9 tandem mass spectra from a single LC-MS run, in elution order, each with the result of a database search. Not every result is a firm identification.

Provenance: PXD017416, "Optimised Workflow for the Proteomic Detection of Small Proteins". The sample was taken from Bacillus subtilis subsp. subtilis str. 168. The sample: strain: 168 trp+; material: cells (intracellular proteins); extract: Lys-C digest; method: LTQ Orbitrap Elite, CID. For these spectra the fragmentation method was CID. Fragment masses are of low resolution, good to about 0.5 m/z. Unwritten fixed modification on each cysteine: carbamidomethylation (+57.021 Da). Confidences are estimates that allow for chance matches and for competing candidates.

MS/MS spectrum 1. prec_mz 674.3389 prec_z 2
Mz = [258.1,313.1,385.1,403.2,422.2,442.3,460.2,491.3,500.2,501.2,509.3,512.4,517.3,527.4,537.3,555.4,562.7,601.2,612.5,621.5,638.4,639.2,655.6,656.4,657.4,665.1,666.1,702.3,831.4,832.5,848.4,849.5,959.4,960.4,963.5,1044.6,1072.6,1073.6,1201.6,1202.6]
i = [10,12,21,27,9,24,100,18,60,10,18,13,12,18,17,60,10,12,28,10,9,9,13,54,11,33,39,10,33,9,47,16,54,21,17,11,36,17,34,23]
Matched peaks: 517.3 [y4], 848.4 [y7 +TTQ[Deamidated]], 963.5 [y8 +D], 385.1 [b3 +RLD], 500.2 [b4 +D], 601.2 [b5 +T], 702.3 [b6 +T], 831.4 [b7 +Q[Deamidated]], 959.4 [b8 +Q], 1072.6 [b9 +I], 1201.6 [b10 +E], 258.1 [y2-18], 665.1 [prec-18^2+], 501.2 [b4 isotope], 832.5 [b7 isotope], 849.5 [y7 isotope], 960.4 [b8 isotope], 1073.6 [b9 isotope], 1202.6 [b10 isotope]
Match: RLDDTTQ[Deamidated]QIEK
Confidence in the match: 95%
Lower-ranked matches: none found
Mods: deamidation on Q7 | Explained intensity: 48% | Bonds covered: 8 of 10 | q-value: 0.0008 | Residues whose order the peaks leave open: R1-D3

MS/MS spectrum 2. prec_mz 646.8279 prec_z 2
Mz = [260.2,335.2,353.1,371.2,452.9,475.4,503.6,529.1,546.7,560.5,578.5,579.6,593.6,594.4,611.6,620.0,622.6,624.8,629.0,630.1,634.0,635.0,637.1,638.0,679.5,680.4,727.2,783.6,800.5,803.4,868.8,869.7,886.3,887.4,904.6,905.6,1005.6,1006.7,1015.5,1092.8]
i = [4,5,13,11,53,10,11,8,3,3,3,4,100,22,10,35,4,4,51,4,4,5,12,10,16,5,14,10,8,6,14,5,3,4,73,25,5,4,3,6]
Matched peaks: 475.4 [y4], 622.6 [y5 +F], 679.5 [y6 +G], 904.6 [y8 +PQ], 452.9 [y8^2+], 503.6 [y9^2+ +T], 1092.8 [y10 +S], 371.2 [b4-18], 800.5 [b8-18], 1015.5 [b10-18], 680.4 [y6 isotope], 905.6 [y8 isotope]
Match: EASTPQGFNTLK
Confidence in the match: 99%
Lower-ranked matches: none found
Mods: none | Explained intensity: 38% | Bonds covered: 6 of 11 | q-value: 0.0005 | Termini: one end was not made by the enzyme | Residues whose order the peaks leave open: E1-A2, P5-Q6, N9-K12

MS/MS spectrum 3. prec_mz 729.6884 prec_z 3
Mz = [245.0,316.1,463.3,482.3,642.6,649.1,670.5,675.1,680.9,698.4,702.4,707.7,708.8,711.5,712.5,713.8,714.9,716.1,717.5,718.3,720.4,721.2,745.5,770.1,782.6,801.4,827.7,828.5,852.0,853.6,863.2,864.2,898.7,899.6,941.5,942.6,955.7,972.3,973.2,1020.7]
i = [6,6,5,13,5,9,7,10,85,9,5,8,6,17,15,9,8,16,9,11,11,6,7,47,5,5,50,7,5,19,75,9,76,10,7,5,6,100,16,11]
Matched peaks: 482.3 [y4], 698.4 [y6 +TD], 941.5 [y8 +NE], 770.1 [y14^2+], 827.7 [y15^2+ +N[Deamidated]], 863.2 [y16^2+ +A], 898.7 [y17^2+ +A], 972.3 [y18^2+ +F], 1020.7 [y19^2+ +P], 245.0 [b2 +FP], 463.3 [b4 +FA], 680.9 [b13^2+], 745.5 [b14^2+ +E], 853.6 [b16^2+ +TD], 955.7 [b18^2+ +GF], 942.6 [y8 isotope]
Match: FPFAAN[Deamidated]GRALSLNETDGFMK
Confidence in the match: 80%
Lower-ranked matches: FPFAANGRALSLN[Deamidated]ETDGFMK (5%)
Same sequence; the site is what is uncertain.

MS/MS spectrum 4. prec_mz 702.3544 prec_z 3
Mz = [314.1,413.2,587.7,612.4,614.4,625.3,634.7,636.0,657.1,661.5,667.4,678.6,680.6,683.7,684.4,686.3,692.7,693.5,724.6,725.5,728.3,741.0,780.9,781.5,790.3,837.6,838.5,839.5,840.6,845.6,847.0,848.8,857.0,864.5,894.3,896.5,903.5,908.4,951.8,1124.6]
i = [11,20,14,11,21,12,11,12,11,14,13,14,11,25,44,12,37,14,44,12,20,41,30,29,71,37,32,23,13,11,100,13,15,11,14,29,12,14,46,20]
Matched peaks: 1124.6 [y9], 684.4 [y11^2+ +EN], 741.0 [y12^2+ +L], 790.3 [y13^2+ +V], 847.0 [y14^2+ +L], 896.5 [y15^2+ +V], 314.1 [b3 +[Delta:H(2)C(2)]-DGD], 413.2 [b4 +V], 625.3 [b6 +LV], 692.7 [b12^2+], 781.5 [y13-18^2+]
Match: [Delta:H(2)C(2)]-DGDVLVLENVRFYPGEEK
Confidence in the match: 30%
Lower-ranked matches: none found

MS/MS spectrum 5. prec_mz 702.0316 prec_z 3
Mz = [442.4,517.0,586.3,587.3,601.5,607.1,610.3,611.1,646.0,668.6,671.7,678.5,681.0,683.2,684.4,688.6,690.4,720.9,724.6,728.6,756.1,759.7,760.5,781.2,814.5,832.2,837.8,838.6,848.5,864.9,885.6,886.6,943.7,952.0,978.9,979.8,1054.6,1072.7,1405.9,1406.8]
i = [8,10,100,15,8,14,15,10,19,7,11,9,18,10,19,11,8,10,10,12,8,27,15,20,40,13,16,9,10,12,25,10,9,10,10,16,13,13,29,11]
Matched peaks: 586.3 [y5], 814.5 [y7 +DI], 885.6 [y8 +A], 517.0 [y9^2+ +F], 688.6 [y12^2+ +DDL], 832.2 [y15^2+ +SSI], 442.4 [b5], 1072.7 [b11], 610.3 [b12^2+ +F], 646.0 [b13^2+ +A], 1405.9 [b14 +D], 979.8 [b19^2+], 1054.6 [b11-18], 601.5 [b12-18^2+], 587.3 [y5 isotope], 886.6 [y8 isotope], 1406.8 [b14 isotope]
Match: ATIGVSSIDDLFADIPENVK
Confidence in the match: 90%
Lower-ranked matches: none found
Mods: none | Explained intensity: 56% | Bonds covered: 8 of 19 | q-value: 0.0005 | Termini: one end was not made by the enzyme | Residues whose order the peaks leave open: A1-V5, S6-I8, D9-L11, P16-V19

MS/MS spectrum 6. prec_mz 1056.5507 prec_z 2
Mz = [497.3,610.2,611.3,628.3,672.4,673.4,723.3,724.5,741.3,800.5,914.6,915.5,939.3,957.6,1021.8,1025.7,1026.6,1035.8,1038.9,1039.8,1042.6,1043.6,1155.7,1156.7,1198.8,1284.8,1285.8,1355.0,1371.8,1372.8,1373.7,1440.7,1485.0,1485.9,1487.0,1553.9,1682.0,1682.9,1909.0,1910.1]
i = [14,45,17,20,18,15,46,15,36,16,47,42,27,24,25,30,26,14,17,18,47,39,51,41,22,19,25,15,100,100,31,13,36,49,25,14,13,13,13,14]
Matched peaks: 1440.7 [y12], 1553.9 [y13 +L], 672.4 [b6], 800.5 [b7 +K], 1682.0 [b14], 1682.9 [b14 isotope]
Match: SIWN[Deamidated]GLKSFFSNLWNGIK
Confidence in the match: 30%
Lower-ranked matches: none found

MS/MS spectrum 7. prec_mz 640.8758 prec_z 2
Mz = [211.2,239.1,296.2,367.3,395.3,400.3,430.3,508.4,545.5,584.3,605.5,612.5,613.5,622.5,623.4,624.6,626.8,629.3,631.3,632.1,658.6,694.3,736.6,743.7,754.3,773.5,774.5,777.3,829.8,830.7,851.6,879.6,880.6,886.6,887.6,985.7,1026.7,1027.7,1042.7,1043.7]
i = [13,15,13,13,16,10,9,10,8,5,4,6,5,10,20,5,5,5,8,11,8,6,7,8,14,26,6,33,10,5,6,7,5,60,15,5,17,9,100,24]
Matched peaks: 430.3 [y4], 545.5 [y5 +D], 658.6 [y6 +I], 773.5 [y7 +D], 886.6 [y8 +L], 985.7 [y9 +V], 1042.7 [y10 +G], 239.1 [b2 +[Delta:H(2)C(2)]-IV], 296.2 [b3 +G], 395.3 [b4 +V], 508.4 [b5 +L], 623.4 [b6 +D], 736.6 [b7 +I], 851.6 [b8 +D], 605.5 [b6-18], 211.2 [a2], 367.3 [a4], 632.1 [prec-18^2+], 624.6 [b6 isotope], 774.5 [y7 isotope], 887.6 [y8 isotope], 1043.7 [y10 isotope]
Match: [Delta:H(2)C(2)]-IVGVLDIDSPVK
Confidence in the match: 75%
Lower-ranked matches: none found

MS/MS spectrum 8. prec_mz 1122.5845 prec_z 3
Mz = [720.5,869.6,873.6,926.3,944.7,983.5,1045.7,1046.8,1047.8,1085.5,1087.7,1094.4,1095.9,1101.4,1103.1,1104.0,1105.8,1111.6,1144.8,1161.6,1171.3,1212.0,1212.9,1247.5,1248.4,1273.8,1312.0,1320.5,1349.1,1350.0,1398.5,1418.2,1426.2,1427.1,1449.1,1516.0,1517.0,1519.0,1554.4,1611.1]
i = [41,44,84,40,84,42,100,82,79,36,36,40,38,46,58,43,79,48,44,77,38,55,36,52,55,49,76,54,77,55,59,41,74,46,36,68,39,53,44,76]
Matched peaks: 873.6 [y8], 944.7 [y9 +A], 1045.7 [y10 +T], 1144.8 [y11 +V], 1273.8 [y12 +E], 1516.0 [y14 +NQ], 869.6 [b16^2+], 926.3 [b17^2+ +L], 983.5 [b18^2+ +N], 1161.6 [b21^2+ +QEV], 1212.0 [b22^2+ +T], 1247.5 [b23^2+ +A], 1312.0 [b24^2+ +E], 1426.2 [b26^2+ +EV], 1111.6 [b10 or b20^2+], 1046.8 [y10 isotope], 1517.0 [y14 isotope]
Match: M[Oxidation]RVPTPNVSLVDLVAELNQEVTAEEVNAALK
Confidence in the match: 90%
Lower-ranked matches: none found
Mods: oxidation on M1 | Explained intensity: 48% | Bonds covered: 10 of 30 | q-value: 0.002 | Termini: one end was not made by the enzyme | Residues whose order the peaks leave open: M1-E16, E25-V26, N27-K31

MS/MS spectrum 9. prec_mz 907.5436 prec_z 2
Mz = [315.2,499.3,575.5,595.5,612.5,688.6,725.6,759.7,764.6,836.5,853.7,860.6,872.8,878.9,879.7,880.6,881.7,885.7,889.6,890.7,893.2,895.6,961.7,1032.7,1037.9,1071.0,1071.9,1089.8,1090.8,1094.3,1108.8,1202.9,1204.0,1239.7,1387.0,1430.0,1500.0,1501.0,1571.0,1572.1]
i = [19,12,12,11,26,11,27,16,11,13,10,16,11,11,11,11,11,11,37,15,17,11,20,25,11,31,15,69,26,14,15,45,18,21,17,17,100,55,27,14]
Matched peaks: 315.2 [y3 +APK], 575.5 [y5 +FL], 688.6 [y6 +L], 759.7 [y7 +A], 860.6 [y8 +T], 961.7 [y9 +T], 1032.7 [y10 +A], 1089.8 [y11 +G], 1202.9 [y12 +I], 1430.0 [y15 +GGI], 499.3 [b6], 612.5 [b7 +I], 725.6 [b8 +I], 853.7 [b10 +GA], 1239.7 [b14], 1387.0 [b15 +F], 1500.0 [b16 +L], 1571.0 [b17 +A], 764.6 [b9-18], 1037.9 [b12-18], 1108.8 [b13-18], 1090.8 [y11 isotope], 1204.0 [y12 isotope], 1501.0 [b16 isotope], 1572.1 [b17 isotope]
Match: GTLIGGIIGATTALFLAPK
Confidence in the match: 99%
Lower-ranked matches: none found
Mods: none | Explained intensity: 74% | Bonds covered: 13 of 18 | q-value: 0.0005 | Termini: one end was not made by the enzyme | Residues whose order the peaks leave open: G1-I4, P18-K19